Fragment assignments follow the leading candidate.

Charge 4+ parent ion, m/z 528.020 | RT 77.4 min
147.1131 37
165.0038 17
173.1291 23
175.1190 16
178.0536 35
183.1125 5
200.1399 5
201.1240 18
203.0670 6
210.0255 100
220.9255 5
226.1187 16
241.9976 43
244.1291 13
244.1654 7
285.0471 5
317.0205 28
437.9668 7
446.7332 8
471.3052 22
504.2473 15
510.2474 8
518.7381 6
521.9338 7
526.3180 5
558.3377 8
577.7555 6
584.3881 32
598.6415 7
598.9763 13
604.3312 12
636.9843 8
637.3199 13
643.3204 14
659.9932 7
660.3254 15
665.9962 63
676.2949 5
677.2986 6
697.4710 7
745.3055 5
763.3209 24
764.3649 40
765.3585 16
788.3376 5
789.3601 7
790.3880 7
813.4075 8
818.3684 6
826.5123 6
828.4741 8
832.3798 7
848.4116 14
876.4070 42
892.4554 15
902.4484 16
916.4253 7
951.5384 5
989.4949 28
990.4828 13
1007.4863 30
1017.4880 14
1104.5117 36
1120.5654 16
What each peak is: y1 +K = 147.1131; y5 = 604.3312; y6 +C[Carbamidomethyl] = 764.3649; y7 +K = 892.4554; y7++ = 446.7332; y8 +D = 1007.4863; y8++ = 504.2473; y9 +L = 1120.5654; y15+++ = 598.6415; y16+++ +D = 636.9843; y17+++ +S = 665.9962; b2 +IS = 201.1240; b8 = 876.4070; b9 +I = 989.4949; b2-H2O = 183.1125; b16-H2O++ = 916.4253; a2 = 173.1291; a8 = 848.4116; y15+++ isotope = 598.9763; y16+++ isotope = 637.3199
Top candidate: ISDSDRTTILDKC[Carbamidomethyl]NETIK 99%
Modified residues: carbamidomethylation on C13; Elemental formula: C86H149N25O34S; Explained intensity: 40%; Bond coverage: 10 of 17; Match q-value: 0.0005; Species: Drosophila melanogaster; Precursor neutral mass: 2108.051 Da; Order taken from the database: S4-T8, N14-I17

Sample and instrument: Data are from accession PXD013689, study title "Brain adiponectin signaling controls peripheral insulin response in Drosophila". Biological source: Drosophila melanogaster. The enzyme used for digestion was trypsin. The instrument used was Q Exactive.